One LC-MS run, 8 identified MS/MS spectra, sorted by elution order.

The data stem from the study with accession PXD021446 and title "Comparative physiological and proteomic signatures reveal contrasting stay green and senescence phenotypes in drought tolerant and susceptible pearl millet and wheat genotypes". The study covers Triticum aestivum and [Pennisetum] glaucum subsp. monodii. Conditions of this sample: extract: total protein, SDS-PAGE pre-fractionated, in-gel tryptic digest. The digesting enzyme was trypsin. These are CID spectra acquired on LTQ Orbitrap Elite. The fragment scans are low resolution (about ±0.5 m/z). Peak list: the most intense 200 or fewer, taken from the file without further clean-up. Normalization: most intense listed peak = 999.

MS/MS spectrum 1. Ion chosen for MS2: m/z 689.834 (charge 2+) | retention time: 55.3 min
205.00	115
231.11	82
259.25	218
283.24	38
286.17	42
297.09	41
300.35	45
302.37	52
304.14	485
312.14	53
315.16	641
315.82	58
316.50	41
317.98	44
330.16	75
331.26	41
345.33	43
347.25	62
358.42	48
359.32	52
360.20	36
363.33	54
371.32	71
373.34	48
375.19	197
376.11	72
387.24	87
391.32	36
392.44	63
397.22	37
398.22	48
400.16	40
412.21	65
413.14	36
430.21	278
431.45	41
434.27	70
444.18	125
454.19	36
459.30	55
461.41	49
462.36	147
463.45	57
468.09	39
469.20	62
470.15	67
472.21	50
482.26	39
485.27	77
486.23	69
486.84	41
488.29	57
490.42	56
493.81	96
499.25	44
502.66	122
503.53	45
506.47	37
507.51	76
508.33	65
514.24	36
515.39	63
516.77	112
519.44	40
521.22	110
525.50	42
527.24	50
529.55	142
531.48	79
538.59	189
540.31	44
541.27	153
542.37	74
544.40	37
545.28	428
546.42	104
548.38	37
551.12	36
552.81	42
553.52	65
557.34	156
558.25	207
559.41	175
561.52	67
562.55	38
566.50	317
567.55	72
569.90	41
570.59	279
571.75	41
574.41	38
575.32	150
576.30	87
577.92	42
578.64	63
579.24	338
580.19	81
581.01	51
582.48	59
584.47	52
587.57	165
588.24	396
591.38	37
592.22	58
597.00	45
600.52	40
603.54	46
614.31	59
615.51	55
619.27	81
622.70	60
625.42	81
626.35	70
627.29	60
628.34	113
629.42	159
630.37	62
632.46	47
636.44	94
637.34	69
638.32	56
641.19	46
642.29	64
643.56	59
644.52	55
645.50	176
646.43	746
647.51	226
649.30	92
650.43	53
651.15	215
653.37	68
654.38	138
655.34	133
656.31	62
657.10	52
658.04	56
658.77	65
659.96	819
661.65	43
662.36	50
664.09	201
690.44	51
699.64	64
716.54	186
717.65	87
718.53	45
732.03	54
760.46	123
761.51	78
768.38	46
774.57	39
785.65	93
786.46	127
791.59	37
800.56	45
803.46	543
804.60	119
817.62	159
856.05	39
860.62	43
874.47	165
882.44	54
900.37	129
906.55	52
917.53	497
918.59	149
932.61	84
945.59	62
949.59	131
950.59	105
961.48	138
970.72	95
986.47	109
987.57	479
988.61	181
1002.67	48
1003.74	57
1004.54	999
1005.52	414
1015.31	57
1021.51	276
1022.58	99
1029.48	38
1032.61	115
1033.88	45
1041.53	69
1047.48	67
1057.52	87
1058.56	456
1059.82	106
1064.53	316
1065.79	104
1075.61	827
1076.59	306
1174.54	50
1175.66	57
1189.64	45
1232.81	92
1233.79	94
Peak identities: 315.16 (y3); 430.21 (y4); 545.28 (y5); 716.54 (y6); 803.46 (y7); 917.53 (y8); 1004.54 (y9); 1075.61 (y10); 588.24 (y11 2+); 304.14 (b3); 375.19 (b4); 462.36 (b5); 949.59 (b9); 1064.53 (b10); 786.46 (y7-NH3); 986.47 (y9-H2O); 1057.52 (y10-H2O); 1058.56 (y10-NH3); 286.17 (b3-H2O); 558.25 (b6-H2O); 1047.48 (b10-NH3); 347.25 (a4); 434.27 (a5); 376.11 (b4 M+1); 463.45 (b5 M+1); 546.42 (y5 M+1); 717.65 (y6 M+1); 804.60 (y7 M+1); 918.59 (y8 M+1); 1005.52 (y9 M+1); 1076.59 (y10 M+1)
Proposed sequence: GFVASNSK[Carbamyl]DDPAK (0.85) or anything else (0.15)

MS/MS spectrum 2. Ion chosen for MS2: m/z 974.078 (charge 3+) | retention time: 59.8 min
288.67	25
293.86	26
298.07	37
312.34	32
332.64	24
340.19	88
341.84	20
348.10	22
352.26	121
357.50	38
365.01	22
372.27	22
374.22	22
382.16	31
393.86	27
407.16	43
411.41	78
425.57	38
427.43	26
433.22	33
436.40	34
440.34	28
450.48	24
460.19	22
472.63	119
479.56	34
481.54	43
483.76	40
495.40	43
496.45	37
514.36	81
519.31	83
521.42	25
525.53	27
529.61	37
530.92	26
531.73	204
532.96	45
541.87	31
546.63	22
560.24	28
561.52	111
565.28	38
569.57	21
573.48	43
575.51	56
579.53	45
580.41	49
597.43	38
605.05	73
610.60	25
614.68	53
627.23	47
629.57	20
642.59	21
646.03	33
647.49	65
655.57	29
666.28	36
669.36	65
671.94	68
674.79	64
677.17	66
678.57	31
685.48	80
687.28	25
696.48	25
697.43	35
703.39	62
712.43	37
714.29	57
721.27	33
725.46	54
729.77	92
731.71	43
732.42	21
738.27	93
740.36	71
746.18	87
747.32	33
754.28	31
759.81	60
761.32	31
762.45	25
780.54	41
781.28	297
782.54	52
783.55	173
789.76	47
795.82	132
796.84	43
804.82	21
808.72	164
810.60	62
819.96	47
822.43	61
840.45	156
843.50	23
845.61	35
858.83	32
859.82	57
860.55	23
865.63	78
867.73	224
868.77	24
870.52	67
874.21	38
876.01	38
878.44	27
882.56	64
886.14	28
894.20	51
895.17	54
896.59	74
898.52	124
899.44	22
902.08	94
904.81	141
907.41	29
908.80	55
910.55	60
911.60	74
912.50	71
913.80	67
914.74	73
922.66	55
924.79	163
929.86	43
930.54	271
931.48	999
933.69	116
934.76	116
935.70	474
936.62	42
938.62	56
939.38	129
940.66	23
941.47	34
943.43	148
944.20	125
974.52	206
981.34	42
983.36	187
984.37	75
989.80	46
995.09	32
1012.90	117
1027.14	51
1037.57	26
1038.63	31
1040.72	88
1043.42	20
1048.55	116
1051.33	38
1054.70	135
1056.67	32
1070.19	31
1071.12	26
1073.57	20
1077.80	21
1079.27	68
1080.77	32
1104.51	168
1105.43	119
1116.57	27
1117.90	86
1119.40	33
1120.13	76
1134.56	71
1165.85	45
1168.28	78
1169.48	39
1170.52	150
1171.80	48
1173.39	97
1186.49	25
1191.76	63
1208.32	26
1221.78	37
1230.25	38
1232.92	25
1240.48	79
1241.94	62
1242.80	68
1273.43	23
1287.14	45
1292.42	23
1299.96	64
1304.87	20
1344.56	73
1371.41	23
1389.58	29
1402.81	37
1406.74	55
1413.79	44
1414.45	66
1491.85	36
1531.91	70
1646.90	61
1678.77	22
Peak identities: 781.28 (y7); 983.36 (y9); 1240.48 (y12); 902.08 (y16 2+); 1104.51 (y19 2+); 1173.39 (y20 2+); 935.70 (y25 3+); 1273.43 (b11); 840.45 (b14 2+); 933.69 (b16 2+); 1012.90 (b18 2+); 1170.52 (b22 2+); 1117.90 (b21-H2O 2+); 924.79 (b16-NH3 2+ or b16-H2O 2+); 984.37 (y9 M+1)
Proposed sequence: DGSSDIHNYQRDQYADASDGGSNYQR selected as M+1 (0.99)

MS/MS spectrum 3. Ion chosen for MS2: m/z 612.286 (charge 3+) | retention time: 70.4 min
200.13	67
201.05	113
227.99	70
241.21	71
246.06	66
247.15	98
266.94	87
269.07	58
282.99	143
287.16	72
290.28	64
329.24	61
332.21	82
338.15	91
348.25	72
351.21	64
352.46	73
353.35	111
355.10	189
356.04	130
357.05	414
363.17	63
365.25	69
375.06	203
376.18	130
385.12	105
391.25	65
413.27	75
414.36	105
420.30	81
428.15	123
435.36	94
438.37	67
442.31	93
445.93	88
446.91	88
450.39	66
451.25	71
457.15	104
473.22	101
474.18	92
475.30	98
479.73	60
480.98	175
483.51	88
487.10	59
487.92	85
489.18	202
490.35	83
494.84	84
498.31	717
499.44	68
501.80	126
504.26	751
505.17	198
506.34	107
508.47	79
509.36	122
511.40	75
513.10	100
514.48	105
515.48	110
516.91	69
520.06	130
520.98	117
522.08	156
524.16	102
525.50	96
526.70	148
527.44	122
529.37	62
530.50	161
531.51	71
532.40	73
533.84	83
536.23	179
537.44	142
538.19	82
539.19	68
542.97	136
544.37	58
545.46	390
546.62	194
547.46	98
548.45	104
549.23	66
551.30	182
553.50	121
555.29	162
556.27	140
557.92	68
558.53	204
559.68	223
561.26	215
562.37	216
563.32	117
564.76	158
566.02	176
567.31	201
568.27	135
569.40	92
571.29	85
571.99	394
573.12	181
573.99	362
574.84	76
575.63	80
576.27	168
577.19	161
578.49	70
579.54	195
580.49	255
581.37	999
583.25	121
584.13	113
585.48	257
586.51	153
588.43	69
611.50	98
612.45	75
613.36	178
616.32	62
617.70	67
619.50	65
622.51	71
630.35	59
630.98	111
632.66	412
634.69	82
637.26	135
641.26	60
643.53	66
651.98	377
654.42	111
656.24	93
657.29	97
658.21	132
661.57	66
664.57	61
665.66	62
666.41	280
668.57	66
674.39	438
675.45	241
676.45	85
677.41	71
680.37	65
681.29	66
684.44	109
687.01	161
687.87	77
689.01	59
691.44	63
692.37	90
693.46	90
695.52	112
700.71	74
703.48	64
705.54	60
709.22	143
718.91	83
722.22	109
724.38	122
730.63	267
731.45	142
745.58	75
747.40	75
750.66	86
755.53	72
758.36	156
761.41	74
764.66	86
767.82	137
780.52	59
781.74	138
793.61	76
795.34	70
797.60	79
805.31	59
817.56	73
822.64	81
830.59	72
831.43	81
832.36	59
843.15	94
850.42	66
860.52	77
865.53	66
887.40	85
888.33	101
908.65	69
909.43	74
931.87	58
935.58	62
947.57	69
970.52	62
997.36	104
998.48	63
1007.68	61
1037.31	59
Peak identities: 246.06 (y2); 375.06 (y3); 504.26 (y4); 674.39 (y6); 758.36 (b6); 887.40 (b7); 487.92 (b8 2+); 545.46 (b9 2+); 571.99 (b5 or b10-H2O 2+); 505.17 (y4 M+1); 675.45 (y6 M+1)
Proposed sequence: THLYGWESDAAVEEAR selected as M+1 (0.98)

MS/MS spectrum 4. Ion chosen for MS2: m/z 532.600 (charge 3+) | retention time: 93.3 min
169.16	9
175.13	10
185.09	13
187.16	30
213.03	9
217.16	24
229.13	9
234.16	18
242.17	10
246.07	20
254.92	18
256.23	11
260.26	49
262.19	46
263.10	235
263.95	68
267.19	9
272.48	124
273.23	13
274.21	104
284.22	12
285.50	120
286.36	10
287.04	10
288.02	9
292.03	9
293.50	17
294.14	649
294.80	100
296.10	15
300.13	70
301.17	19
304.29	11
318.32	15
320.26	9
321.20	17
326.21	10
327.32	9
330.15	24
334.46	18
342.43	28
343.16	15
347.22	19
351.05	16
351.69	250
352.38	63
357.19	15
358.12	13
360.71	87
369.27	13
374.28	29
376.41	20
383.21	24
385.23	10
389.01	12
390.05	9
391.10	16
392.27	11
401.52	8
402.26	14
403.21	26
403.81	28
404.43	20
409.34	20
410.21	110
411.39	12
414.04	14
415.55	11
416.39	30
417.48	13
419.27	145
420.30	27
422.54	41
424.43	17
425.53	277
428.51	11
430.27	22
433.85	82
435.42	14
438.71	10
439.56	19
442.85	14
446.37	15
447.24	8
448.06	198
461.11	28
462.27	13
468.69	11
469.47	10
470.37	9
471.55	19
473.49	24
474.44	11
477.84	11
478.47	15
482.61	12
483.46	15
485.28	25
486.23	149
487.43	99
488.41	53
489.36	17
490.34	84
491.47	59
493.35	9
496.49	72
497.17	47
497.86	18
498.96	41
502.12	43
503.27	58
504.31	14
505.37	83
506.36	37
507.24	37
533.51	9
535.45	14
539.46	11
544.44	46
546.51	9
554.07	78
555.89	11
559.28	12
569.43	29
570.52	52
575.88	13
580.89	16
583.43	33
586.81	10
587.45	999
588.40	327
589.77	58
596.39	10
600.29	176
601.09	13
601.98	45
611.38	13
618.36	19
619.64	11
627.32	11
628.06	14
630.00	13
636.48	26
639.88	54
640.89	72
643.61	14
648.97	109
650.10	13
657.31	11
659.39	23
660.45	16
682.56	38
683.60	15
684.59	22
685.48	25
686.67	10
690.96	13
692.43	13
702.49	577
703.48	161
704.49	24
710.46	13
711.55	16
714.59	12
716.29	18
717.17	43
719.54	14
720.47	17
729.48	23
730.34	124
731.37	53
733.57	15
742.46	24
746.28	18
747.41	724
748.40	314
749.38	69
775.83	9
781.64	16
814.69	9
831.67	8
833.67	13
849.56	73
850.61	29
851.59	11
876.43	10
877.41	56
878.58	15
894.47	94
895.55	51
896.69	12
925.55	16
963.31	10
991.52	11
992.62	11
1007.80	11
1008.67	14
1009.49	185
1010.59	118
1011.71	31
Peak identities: 419.27 (y3); 490.34 (y4); 587.45 (y5); 294.14 (y5 2+); 702.49 (y6); 351.69 (y6 2+); 849.56 (y7); 425.53 (y7 2+); 498.96 (y8 2+); 648.97 (y11 2+); 300.13 (b2); 486.23 (b4); 600.29 (b5); 747.41 (b6); 894.47 (b7); 448.06 (b7 2+); 1009.49 (b8); 505.37 (b8 2+); 569.43 (y5-H2O); 730.34 (b6-NH3); 420.30 (y3 M+1); 588.40 (y5 M+1); 601.09 (b5 M+1); 703.48 (y6 M+1); 731.37 (b6-NH3 M+1); 748.40 (b6 M+1); 850.61 (y7 M+1); 895.55 (b7 M+1); 1010.59 (b8 M+1)
Proposed sequence: LWGENFFDPATK[Carbamyl]K (0.85) or anything else (0.15)

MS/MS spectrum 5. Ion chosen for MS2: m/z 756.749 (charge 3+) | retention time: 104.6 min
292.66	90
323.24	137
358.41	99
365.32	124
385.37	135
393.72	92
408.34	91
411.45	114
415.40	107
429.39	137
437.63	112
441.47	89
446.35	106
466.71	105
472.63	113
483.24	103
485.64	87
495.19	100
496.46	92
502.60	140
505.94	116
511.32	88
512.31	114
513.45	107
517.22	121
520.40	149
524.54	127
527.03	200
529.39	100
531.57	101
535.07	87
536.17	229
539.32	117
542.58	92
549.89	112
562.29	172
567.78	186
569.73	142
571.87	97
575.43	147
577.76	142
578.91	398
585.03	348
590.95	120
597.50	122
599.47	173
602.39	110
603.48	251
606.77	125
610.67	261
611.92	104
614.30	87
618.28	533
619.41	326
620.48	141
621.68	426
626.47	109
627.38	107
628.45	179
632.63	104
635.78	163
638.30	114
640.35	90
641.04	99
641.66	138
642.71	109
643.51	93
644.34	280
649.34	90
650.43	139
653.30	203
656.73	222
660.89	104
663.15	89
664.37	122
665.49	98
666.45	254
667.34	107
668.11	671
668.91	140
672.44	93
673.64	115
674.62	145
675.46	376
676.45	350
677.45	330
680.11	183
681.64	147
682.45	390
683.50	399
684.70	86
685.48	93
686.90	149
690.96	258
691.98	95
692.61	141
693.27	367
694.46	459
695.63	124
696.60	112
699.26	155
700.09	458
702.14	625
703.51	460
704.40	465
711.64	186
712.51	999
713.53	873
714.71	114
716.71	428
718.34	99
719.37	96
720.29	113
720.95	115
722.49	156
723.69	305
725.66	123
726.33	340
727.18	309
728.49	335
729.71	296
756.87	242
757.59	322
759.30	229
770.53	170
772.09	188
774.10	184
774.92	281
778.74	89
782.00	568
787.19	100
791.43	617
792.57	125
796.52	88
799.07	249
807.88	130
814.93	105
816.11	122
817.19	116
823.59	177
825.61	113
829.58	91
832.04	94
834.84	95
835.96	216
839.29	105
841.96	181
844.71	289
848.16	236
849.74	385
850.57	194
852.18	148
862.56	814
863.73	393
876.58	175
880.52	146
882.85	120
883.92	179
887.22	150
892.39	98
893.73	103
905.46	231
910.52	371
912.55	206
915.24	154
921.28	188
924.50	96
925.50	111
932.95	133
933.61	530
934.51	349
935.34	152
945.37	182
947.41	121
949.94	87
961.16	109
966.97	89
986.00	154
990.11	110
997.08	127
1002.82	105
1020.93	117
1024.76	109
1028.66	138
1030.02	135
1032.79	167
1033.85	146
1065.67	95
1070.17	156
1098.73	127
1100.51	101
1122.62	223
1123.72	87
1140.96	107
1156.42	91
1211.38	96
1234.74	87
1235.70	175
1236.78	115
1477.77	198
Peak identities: 676.45 (y6); 791.43 (y7); 862.56 (y8); 933.61 (y9); 1098.73 (y21 2+); 682.45 (b7); 796.52 (b8); 910.52 (b9); 1122.62 (b11); 1235.70 (b12); 618.28 (b12 2+); 668.11 (b13 2+); 703.51 (b14 2+); 323.24 (b4-H2O); 694.46 (b14-H2O 2+); 792.57 (y7 M+1); 863.73 (y8 M+1); 934.51 (y9 M+1); 1123.72 (b11 M+1); 1236.78 (b12 M+1)
Proposed sequence: AIGVDLLNNPDLVAADPVVSFK selected as M+1 (0.90)

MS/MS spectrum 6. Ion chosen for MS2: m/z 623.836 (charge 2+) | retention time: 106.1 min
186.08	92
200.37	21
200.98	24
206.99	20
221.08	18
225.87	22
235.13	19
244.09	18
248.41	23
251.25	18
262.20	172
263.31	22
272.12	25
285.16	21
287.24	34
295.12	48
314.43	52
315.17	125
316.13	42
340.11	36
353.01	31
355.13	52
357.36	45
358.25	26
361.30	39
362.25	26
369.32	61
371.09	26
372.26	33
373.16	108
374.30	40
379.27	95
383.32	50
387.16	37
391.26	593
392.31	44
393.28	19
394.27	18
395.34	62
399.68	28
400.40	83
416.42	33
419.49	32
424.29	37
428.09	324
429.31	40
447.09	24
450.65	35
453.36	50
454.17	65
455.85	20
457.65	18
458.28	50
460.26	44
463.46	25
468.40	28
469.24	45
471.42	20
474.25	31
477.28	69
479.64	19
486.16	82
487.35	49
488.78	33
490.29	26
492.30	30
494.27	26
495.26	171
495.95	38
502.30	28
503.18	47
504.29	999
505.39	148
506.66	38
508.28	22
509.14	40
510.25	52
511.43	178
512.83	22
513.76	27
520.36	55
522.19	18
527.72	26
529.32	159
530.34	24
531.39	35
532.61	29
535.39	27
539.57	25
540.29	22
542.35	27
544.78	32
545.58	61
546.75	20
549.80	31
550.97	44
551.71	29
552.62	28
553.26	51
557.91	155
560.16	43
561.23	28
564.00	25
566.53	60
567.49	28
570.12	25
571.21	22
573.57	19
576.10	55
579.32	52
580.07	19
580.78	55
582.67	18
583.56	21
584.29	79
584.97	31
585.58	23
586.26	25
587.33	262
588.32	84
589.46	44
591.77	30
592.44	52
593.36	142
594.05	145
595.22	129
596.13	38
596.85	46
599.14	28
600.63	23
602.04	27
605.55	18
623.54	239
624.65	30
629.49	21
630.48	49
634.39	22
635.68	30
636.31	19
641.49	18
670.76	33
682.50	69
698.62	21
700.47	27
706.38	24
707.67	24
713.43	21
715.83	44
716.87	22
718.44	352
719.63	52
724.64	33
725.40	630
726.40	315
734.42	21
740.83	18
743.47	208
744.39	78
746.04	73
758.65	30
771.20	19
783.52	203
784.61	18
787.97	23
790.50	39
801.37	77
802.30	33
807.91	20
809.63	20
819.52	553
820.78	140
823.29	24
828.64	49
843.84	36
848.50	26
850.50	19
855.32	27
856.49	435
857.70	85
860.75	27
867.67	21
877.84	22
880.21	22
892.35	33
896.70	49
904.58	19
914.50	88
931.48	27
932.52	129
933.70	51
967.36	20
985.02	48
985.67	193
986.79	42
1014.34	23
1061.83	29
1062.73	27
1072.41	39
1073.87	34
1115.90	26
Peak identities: 262.20 (y2); 391.26 (y3); 504.29 (y4); 718.44 (y6); 819.52 (y7); 932.52 (y8); 186.08 (b2); 315.17 (b3); 428.09 (b4); 529.32 (b5); 743.47 (b7); 856.49 (b8); 985.67 (b9); 373.16 (y3-H2O); 700.47 (y6-H2O); 914.50 (y8-H2O); 557.91 (y10-H2O 2+); 725.40 (b7-H2O); 392.31 (y3 M+1); 505.39 (y4 M+1); 530.34 (b5 M+1); 719.63 (y6 M+1); 726.40 (b7-H2O M+1); 744.39 (b7 M+1); 933.70 (y8 M+1); 986.79 (b9 M+1)
Proposed sequence: [Carbamyl]-AAELTTLLESR (0.90)

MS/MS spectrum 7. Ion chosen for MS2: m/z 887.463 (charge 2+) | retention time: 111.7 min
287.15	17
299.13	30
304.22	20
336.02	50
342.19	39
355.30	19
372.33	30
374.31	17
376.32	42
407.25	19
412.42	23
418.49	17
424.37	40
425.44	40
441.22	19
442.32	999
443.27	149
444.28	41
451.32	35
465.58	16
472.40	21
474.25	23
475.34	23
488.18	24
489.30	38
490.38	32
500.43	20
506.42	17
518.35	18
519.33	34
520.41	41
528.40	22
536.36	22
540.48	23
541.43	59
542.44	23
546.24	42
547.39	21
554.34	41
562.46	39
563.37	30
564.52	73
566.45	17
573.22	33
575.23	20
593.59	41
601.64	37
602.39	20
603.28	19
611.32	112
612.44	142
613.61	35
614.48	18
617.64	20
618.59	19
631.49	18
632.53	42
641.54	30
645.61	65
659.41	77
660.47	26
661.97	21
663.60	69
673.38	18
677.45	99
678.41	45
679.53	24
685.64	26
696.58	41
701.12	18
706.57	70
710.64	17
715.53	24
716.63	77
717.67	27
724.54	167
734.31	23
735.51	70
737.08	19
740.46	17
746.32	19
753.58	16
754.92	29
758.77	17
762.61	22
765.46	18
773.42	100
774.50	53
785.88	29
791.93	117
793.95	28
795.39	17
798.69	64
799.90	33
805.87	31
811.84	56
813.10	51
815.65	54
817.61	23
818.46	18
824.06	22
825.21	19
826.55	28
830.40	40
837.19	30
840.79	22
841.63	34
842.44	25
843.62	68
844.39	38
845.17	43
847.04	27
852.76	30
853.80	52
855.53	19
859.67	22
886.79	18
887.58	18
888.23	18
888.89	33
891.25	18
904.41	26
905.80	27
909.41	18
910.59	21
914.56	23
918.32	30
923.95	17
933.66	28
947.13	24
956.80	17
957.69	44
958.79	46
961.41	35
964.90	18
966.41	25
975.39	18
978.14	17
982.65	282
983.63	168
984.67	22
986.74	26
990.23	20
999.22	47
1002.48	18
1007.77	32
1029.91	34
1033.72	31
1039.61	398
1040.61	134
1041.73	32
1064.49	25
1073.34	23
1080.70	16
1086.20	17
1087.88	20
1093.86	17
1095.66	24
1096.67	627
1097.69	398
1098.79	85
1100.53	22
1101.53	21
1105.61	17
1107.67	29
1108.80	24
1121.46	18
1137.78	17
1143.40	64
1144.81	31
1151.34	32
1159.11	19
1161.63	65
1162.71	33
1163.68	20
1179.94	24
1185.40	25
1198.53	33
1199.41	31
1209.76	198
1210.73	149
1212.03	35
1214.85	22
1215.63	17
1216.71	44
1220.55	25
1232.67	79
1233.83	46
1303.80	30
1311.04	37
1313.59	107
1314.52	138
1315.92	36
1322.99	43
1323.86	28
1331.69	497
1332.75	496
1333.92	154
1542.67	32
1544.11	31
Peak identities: 442.32 (y4); 541.43 (y5); 612.44 (y6); 982.65 (y9); 1039.61 (y10); 1096.67 (y11); 1209.76 (y12); 451.32 (b4); 677.45 (b6); 1161.63 (b11); 1232.67 (b12); 1331.69 (b13); 424.37 (y4-H2O); 791.93 (y15-H2O 2+); 546.24 (b5-H2O); 659.41 (b6-H2O); 773.42 (b8-H2O); 1313.59 (b13-H2O); 536.36 (a5); 443.27 (y4 M+1); 542.44 (y5 M+1); 613.61 (y6 M+1); 660.47 (b6-H2O M+1); 678.41 (b6 M+1); 774.50 (b8-H2O M+1); 983.63 (y9 M+1); 1040.61 (y10 M+1); 1097.69 (y11 M+1); 1162.71 (b11 M+1); 1210.73 (y12 M+1); 1233.83 (b12 M+1); 1332.75 (b13 M+1)
Proposed sequence: DGMFLLGGPSWAVPLGR selected as M+1 (0.99)

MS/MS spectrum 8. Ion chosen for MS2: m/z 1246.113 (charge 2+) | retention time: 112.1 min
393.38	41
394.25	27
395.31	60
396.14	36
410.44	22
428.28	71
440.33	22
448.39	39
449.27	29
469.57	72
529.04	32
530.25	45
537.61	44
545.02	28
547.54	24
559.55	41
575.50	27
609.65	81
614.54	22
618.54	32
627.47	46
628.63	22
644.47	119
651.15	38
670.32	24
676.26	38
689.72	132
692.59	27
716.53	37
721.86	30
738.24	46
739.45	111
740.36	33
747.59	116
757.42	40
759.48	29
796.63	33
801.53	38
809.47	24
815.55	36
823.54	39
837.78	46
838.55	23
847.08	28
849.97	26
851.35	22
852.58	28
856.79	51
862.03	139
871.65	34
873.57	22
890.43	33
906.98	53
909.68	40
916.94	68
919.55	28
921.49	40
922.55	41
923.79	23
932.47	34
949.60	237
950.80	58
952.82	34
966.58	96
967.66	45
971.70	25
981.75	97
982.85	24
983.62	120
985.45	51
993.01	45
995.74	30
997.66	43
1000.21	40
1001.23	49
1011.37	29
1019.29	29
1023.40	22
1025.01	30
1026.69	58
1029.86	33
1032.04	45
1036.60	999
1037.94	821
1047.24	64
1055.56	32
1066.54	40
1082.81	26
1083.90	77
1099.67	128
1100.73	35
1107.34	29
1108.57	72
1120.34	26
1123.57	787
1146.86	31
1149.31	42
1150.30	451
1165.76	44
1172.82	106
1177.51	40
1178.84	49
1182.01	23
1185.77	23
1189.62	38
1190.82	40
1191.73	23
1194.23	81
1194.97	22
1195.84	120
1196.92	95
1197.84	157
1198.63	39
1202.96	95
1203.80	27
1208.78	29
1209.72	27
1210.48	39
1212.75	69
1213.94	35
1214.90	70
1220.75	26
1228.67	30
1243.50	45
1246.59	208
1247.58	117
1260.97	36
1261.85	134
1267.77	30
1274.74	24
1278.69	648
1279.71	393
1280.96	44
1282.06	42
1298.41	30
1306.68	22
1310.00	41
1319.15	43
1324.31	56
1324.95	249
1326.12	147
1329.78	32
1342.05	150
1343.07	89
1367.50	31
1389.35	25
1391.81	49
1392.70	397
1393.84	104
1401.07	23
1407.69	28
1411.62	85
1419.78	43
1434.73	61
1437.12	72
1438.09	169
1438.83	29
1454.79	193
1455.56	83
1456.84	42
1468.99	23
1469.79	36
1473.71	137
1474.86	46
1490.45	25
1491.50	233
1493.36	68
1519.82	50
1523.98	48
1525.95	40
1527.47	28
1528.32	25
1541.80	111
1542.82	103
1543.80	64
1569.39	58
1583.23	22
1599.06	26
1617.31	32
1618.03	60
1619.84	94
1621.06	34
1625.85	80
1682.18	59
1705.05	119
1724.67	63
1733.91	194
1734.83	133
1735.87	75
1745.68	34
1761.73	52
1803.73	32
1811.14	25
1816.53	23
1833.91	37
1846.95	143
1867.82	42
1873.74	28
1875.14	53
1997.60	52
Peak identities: 448.39 (y4); 618.54 (y6); 747.59 (y7); 949.60 (y9); 1036.60 (y10); 1278.69 (y12); 1391.81 (y13); 1619.84 (y15); 1733.91 (y16); 1846.95 (y17); 644.47 (b6); 757.42 (b7); 1099.67 (b10); 1212.75 (b11); 1454.79 (b13); 1541.80 (b14); 1473.71 (y14-NH3); 739.45 (b7-H2O); 983.62 (b9-NH3); 1100.73 (b10 M+1); 1213.94 (b11 M+1); 1279.71 (y12 M+1); 1474.86 (y14-NH3 M+1); 1542.82 (b14 M+1); 1734.83 (y16 M+1)
Proposed sequence: NLDSDVLNEVIEISSDEAVETAK selected as M+1 (0.90)